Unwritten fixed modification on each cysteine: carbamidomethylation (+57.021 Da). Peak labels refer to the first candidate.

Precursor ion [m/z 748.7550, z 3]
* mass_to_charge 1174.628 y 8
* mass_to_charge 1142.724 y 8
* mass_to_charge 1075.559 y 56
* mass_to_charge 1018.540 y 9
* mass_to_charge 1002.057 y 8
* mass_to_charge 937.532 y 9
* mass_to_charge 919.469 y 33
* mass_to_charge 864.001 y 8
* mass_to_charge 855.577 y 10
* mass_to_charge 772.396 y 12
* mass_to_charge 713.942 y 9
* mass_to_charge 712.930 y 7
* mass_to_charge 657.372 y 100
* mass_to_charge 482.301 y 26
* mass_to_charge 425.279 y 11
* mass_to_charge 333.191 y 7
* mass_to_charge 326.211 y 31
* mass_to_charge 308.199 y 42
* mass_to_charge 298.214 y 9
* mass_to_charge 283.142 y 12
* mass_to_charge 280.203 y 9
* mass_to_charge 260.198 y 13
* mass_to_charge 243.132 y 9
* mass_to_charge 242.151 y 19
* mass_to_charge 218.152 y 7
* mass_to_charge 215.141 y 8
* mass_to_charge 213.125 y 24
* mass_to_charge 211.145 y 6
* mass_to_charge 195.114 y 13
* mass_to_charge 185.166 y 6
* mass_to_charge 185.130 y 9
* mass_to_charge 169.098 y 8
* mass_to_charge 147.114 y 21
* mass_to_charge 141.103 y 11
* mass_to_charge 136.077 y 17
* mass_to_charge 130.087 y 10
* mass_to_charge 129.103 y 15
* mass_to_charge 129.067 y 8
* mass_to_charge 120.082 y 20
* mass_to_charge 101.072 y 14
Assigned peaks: {"101.07": "a2+", "120.08": "imm(F)", "129.07": "b2+", "129.10": "y1-H2O+", "130.09": "y1-NH3+", "136.08": "imm(Y)", "147.11": "y1+", "242.15": "b3+", "260.20": "y2+", "713.94": "y13++", "864.00": "y16++", "937.53": "y17++", "1002.06": "y18++"}
Proposed sequence: GAIEFDNASLAYRPGLPLVLK
Chance of being right: 90%
Other possibilities: none in contention
Bond coverage: 7 of 20
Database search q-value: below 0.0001
Species: Candida albicans
Neutral mass: 2243.243 Da

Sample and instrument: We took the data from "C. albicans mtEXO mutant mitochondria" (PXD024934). Material from Candida albicans was analysed. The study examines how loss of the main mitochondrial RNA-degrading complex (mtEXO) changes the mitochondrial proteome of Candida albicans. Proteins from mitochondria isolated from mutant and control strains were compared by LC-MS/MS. Conditions of this sample: material: isolated mitochondria; extract: FASP trypsin digest. Proteolytic enzyme: trypsin. The fragmentation method was HCD, and the measurements were made on LTQ Orbitrap Elite.